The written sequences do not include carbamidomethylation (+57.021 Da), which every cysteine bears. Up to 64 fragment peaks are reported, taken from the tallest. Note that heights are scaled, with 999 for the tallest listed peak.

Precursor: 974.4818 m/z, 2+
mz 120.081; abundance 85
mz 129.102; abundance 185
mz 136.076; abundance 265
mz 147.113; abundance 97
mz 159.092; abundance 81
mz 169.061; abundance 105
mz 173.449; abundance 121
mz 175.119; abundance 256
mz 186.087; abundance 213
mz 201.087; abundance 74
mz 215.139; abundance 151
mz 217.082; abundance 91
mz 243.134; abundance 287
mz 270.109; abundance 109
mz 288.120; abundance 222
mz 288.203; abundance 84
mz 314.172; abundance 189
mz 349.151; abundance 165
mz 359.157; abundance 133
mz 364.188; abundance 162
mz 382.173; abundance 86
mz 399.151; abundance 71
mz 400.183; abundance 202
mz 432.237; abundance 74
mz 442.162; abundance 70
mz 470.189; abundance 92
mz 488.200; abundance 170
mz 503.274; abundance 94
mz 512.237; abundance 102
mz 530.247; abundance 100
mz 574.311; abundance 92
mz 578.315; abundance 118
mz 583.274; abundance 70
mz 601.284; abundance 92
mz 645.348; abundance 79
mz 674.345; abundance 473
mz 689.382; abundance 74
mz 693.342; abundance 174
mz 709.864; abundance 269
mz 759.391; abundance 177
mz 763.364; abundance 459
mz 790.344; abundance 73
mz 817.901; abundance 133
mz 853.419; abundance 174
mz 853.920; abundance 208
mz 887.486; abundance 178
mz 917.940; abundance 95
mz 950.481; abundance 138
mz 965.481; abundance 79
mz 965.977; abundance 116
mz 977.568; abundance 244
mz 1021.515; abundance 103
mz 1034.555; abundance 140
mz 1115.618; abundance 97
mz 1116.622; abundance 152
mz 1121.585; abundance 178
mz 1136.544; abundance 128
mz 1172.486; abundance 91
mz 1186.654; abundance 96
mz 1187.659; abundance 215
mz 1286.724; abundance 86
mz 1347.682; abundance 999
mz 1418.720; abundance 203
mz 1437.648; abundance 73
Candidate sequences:
#1 IEASEAPESFKNAAAAWR: 0.99
Molecular formula: C86H130N24O28 | Calculated monoisotopic mass: 1946.9486 Da | Intensity explained: 59% | Bonds covered: 14 of 17 | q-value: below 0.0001 | Order taken from the database: S4-E5, P7-E8, A16-W17
Explained peaks:
mz 120.081; abundance 85; id imm(F)
mz 129.102; abundance 185; id n/a
mz 136.076; abundance 265; id n/a
mz 147.113; abundance 97; id n/a
mz 159.092; abundance 81; id imm(W)
mz 169.061; abundance 105; id n/a
mz 173.449; abundance 121; id n/a
mz 175.119; abundance 256; id y1
mz 186.087; abundance 213; id NA internal
mz 201.087; abundance 74; id EA internal
mz 215.139; abundance 151; id a2
mz 217.082; abundance 91; id SE internal
mz 243.134; abundance 287; id b2
mz 270.109; abundance 109; id EAS-H2O internal
mz 288.120; abundance 222; id EAS internal
mz 288.203; abundance 84; id n/a
mz 314.172; abundance 189; id b3
mz 349.151; abundance 165; id n/a
mz 359.157; abundance 133; id ASEA internal
mz 364.188; abundance 162; id n/a
mz 382.173; abundance 86; id n/a
mz 399.151; abundance 71; id n/a
mz 400.183; abundance 202; id n/a
mz 432.237; abundance 74; id y3
mz 442.162; abundance 70; id n/a
mz 470.189; abundance 92; id n/a
mz 488.200; abundance 170; id n/a
mz 503.274; abundance 94; id y4
mz 512.237; abundance 102; id b5-H2O
mz 530.247; abundance 100; id b5
mz 574.311; abundance 92; id y5
mz 578.315; abundance 118; id n/a
mz 583.274; abundance 70; id b6-H2O
mz 601.284; abundance 92; id b6
mz 645.348; abundance 79; id y6
mz 674.345; abundance 473; id y12++
mz 689.382; abundance 74; id n/a
mz 693.342; abundance 174; id n/a
mz 709.864; abundance 269; id y13++
mz 759.391; abundance 177; id y7
mz 763.364; abundance 459; id n/a
mz 790.344; abundance 73; id n/a
mz 817.901; abundance 133; id y15++
mz 853.419; abundance 174; id y16++
mz 853.920; abundance 208; id y16++ isotope
mz 887.486; abundance 178; id y8
mz 917.940; abundance 95; id y17++
mz 950.481; abundance 138; id n/a
mz 965.481; abundance 79; id precursor-H2O++
mz 965.977; abundance 116; id precursor-NH3++
mz 977.568; abundance 244; id n/a
mz 1021.515; abundance 103; id n/a
mz 1034.555; abundance 140; id y9
mz 1115.618; abundance 97; id n/a
mz 1116.622; abundance 152; id n/a
mz 1121.585; abundance 178; id y10
mz 1136.544; abundance 128; id n/a
mz 1172.486; abundance 91; id n/a
mz 1186.654; abundance 96; id n/a
mz 1187.659; abundance 215; id n/a
mz 1286.724; abundance 86; id n/a
mz 1347.682; abundance 999; id y12
mz 1418.720; abundance 203; id y13
mz 1437.648; abundance 73; id n/a

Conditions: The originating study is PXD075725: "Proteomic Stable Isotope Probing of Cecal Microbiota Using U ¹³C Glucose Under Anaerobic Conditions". Recorded for this sample: organism: mouse cecal microbiota; treatment: 100% U-13C glucose labelling; medium: deoxygenated M9 medium with 0.3 g/L sodium thioglycolate; setting: anaerobic incubation. The digesting enzyme was trypsin. Instrument: Orbitrap Fusion Lumos (fragmentation by HCD).